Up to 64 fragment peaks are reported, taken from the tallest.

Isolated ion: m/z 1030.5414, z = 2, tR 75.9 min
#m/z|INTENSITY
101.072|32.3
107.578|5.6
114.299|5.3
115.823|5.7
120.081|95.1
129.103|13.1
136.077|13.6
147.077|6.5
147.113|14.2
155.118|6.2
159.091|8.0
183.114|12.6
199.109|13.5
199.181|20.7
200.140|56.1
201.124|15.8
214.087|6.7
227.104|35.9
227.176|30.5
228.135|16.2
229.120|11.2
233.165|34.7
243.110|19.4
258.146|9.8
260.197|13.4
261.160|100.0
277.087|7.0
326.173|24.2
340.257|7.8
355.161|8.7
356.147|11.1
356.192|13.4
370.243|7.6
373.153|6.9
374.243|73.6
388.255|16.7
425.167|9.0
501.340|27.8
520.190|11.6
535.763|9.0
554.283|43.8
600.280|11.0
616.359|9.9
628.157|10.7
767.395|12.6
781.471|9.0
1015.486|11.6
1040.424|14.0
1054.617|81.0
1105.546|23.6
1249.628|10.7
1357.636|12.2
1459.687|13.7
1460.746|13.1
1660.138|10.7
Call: NIQNFM(ox)ELPDLIDIQLK
Estimated confidence: high, 99%
Modified residues: oxidation on M6 | Chemical formula: C92H150N22O29S | Calculated monoisotopic mass: 2059.0660 Da | Mass error: +1.1 ppm | Bond coverage: 7 of 16 | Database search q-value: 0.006 | Measured neutral mass: 2059.068 Da
Peaks accounted for:
- y1, 147.113
- y2, 260.197
- y3, 388.255
- y4, 501.340
- y9, 1054.617
- b2, 228.135
- b3, 356.192
- y1-H2O, 129.103
- y3-H2O, 370.243
- b5-NH3, 600.280
- a2, 200.140
- internal LPD, 326.173
- internal PDLID, 554.283
- Imm-Q, 101.072
- Imm-F, 120.081

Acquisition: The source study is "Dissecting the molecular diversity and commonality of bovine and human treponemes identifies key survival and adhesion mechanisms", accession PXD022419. Recorded for this sample: material: cell pellet. Digested with trypsin. Analysis was carried out on Q Exactive.